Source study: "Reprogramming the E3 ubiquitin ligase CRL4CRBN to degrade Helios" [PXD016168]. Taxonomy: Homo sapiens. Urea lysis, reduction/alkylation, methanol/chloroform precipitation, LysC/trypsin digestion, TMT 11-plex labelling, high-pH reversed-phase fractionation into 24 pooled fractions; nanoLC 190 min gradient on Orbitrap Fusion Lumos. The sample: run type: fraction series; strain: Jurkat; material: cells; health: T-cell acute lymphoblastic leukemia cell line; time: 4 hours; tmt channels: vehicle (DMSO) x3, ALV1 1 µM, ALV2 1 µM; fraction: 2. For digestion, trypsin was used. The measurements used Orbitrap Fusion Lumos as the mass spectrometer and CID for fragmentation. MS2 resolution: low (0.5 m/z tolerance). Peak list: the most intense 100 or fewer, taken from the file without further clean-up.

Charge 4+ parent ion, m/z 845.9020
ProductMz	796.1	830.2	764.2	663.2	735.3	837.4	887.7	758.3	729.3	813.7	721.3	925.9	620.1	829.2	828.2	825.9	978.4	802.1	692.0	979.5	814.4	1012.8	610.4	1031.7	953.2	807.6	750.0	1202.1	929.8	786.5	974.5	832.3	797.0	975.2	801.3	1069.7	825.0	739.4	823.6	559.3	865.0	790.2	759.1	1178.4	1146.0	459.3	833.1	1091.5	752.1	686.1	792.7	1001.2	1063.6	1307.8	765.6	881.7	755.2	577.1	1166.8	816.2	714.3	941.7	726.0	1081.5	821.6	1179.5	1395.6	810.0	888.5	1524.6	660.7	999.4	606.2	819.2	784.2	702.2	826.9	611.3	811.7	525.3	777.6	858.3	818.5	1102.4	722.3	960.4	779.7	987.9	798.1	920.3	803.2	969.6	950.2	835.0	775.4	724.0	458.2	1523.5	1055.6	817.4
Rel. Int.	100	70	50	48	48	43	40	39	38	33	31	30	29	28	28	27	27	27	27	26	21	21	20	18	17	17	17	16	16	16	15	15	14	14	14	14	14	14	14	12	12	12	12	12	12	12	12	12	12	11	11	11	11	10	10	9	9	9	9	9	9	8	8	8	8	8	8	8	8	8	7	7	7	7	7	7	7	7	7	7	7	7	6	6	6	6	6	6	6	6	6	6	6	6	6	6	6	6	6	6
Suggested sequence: (+229.16)-LTDTSK(+229.16)DEENHEESESLQEDM(+15.99)LGNR
Confidence: very strong
Calculated mass: 3379.5727 Da | Precursor mass error: +1.8 ppm | Protein match: Cell division cycle and apoptosis regulator protein 1 (CCAR1, Q8IX12) | Protein's organism: Homo sapiens | Neutral mass: 3379.579 Da
Peak labels: 459.3 = y4, 606.2 = y5, 721.3 = y6, 978.4 = y8, 1091.5 = y9, 1178.4 = y10, 1523.5 = y13, 1081.5 = y18^2, 941.7 = y22^3, 559.3 = b3, 610.4 = b7^2, 739.4 = b9^2, 865.0 = b11^2, 929.8 = b12^2, 620.1 = b12^3, 663.2 = b13^3, 735.3 = b15^3, 1146.0 = b16^2, 764.2 = b16^3, 1202.1 = b17^2, 802.1 = b17^3, 887.7 = b19^3, 925.9 = b20^3, 1012.8 = b22^3, 1031.7 = b23^3, 1069.7 = b24^3, 832.3 = y7-H2O, 960.4 = y8-H2O, 722.3 = y6 iso1, 1179.5 = y10 iso1